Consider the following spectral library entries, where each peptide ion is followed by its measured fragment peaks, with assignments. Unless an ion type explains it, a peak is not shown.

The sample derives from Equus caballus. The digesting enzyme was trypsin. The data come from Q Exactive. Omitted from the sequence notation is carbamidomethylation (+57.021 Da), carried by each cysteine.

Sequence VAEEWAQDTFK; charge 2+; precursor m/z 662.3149
peak_mz: 101.071 | rel_int: 18 | ann: imm(Q)
peak_mz: 102.055 | rel_int: 49 | ann: imm(E)
peak_mz: 120.081 | rel_int: 89 | ann: imm(F)
peak_mz: 129.102 | rel_int: 100 | ann: y(1)-H2O
peak_mz: 130.086 | rel_int: 50 | ann: y(1)-NH3
peak_mz: 143.118 | rel_int: 97 | ann: a(2)
peak_mz: 147.113 | rel_int: 93 | ann: y(1)
peak_mz: 159.091 | rel_int: 60 | ann: imm(W)
peak_mz: 171.112 | rel_int: 96 | ann: b(2)
peak_mz: 173.091 | rel_int: 11 | ann: int AE-CO
peak_mz: 200.103 | rel_int: 11 | ann: int AQ
peak_mz: 201.086 | rel_int: 35 | ann: int AE
peak_mz: 217.081 | rel_int: 17 | ann: int DT
peak_mz: 259.092 | rel_int: 25 | ann: int EE
peak_mz: 345.139 | rel_int: 21 | ann: int QDT
peak_mz: 395.229 | rel_int: 22 | ann: y(3)
peak_mz: 510.256 | rel_int: 21 | ann: y(4)
peak_mz: 638.313 | rel_int: 23 | ann: y(5)
peak_mz: 709.349 | rel_int: 34 | ann: y(6)
peak_mz: 895.425 | rel_int: 22 | ann: y(7)
Confidence: 0.99

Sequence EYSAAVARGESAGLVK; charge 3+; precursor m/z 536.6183
peak_mz: 102.055 | rel_int: 15 | ann: a(1)
peak_mz: 129.102 | rel_int: 53 | ann: y(1)-H2O
peak_mz: 130.086 | rel_int: 52 | ann: y(1)-NH3
peak_mz: 131.081 | rel_int: 27 | ann: int SA-CO
peak_mz: 136.075 | rel_int: 100 | ann: imm(Y)
peak_mz: 143.118 | rel_int: 14 | ann: int AV-CO
peak_mz: 147.113 | rel_int: 76 | ann: y(1)
peak_mz: 159.076 | rel_int: 21 | ann: int SA
peak_mz: 171.112 | rel_int: 8 | ann: int AV
peak_mz: 228.170 | rel_int: 5 | ann: y(2)-H2O
peak_mz: 230.113 | rel_int: 10 | ann: int SAA
peak_mz: 242.150 | rel_int: 4 | ann: int AAV
peak_mz: 244.165 | rel_int: 4 | ann: y(5)++
peak_mz: 246.181 | rel_int: 35 | ann: y(2)
peak_mz: 265.118 | rel_int: 66 | ann: a(2)
peak_mz: 275.102 | rel_int: 22 | ann: b(2)-H2O
peak_mz: 293.112 | rel_int: 5 | ann: b(2)
peak_mz: 362.134 | rel_int: 22 | ann: b(3)-H2O
peak_mz: 416.286 | rel_int: 5 | ann: y(4)
peak_mz: 433.171 | rel_int: 7 | ann: b(4)-H2O
peak_mz: 494.281 | rel_int: 12 | ann: y(10)++
peak_mz: 543.816 | rel_int: 19 | ann: y(11)++
peak_mz: 574.354 | rel_int: 4 | ann: y(6)
peak_mz: 579.334 | rel_int: 27 | ann: y(12)++
peak_mz: 614.854 | rel_int: 8 | ann: y(13)++
peak_mz: 658.369 | rel_int: 18 | ann: y(14)++
Confidence: 0.99

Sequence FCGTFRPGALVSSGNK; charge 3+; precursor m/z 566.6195
peak_mz: 120.081 | rel_int: 100 | ann: imm(F)
peak_mz: 127.087 | rel_int: 2 | ann: int PG-CO
peak_mz: 129.102 | rel_int: 47 | ann: y(1)-H2O
peak_mz: 130.086 | rel_int: 11 | ann: y(1)-NH3
peak_mz: 133.043 | rel_int: 5 | ann: imm(C(cam))
peak_mz: 147.112 | rel_int: 14 | ann: y(1)
peak_mz: 155.081 | rel_int: 2 | ann: int PG
peak_mz: 175.071 | rel_int: 2 | ann: int SS
peak_mz: 226.118 | rel_int: 9 | ann: int PGA
peak_mz: 244.129 | rel_int: 3 | ann: y(2)-NH3
peak_mz: 261.155 | rel_int: 5 | ann: y(2)
peak_mz: 280.111 | rel_int: 2 | ann: a(2)
peak_mz: 308.106 | rel_int: 4 | ann: b(2)
peak_mz: 318.177 | rel_int: 5 | ann: y(3)
peak_mz: 319.106 | rel_int: 2 | ann: int CGT
peak_mz: 405.207 | rel_int: 4 | ann: y(4)
peak_mz: 462.245 | rel_int: 2 | ann: int GTFR
peak_mz: 474.232 | rel_int: 2 | ann: y(5)-H2O
peak_mz: 492.241 | rel_int: 9 | ann: y(5)
peak_mz: 591.309 | rel_int: 2 | ann: y(6)
peak_mz: 686.866 | rel_int: 2 | ann: y(14)-H2O++
peak_mz: 687.362 | rel_int: 4 | ann: y(7)-NH3
peak_mz: 695.874 | rel_int: 9 | ann: y(14)++
peak_mz: 775.890 | rel_int: 4 | ann: y(15)++
peak_mz: 929.505 | rel_int: 2 | ann: y(10)
Confidence: 0.99

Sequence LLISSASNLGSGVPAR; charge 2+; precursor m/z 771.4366
peak_mz: 112.087 | rel_int: 6 | ann: imm(R-NH3)
peak_mz: 158.092 | rel_int: 3 | ann: y(1)-NH3
peak_mz: 173.128 | rel_int: 8 | ann: int IS-CO
peak_mz: 175.119 | rel_int: 31 | ann: y(1)
peak_mz: 199.180 | rel_int: 100 | ann: a(2)
peak_mz: 201.123 | rel_int: 20 | ann: int IS
peak_mz: 227.175 | rel_int: 86 | ann: b(2)
peak_mz: 314.207 | rel_int: 3 | ann: int LIS
peak_mz: 326.181 | rel_int: 28 | ann: y(3)-NH3
peak_mz: 341.181 | rel_int: 8 | ann: int SGVP
peak_mz: 343.208 | rel_int: 55 | ann: y(3)
peak_mz: 359.191 | rel_int: 3 | ann: int ISSA
peak_mz: 499.297 | rel_int: 13 | ann: y(5)
peak_mz: 586.331 | rel_int: 15 | ann: y(6)
peak_mz: 643.351 | rel_int: 51 | ann: y(7)
peak_mz: 756.434 | rel_int: 21 | ann: y(8)
peak_mz: 870.479 | rel_int: 16 | ann: y(9)
peak_mz: 957.510 | rel_int: 36 | ann: y(10)
peak_mz: 1028.546 | rel_int: 25 | ann: y(11)
peak_mz: 1115.577 | rel_int: 32 | ann: y(12)
peak_mz: 1184.598 | rel_int: 6 | ann: y(13)-H2O
peak_mz: 1185.593 | rel_int: 9 | ann: y(13)-NH3
peak_mz: 1202.610 | rel_int: 80 | ann: y(13)
peak_mz: 1315.698 | rel_int: 27 | ann: y(14)
Confidence: 0.99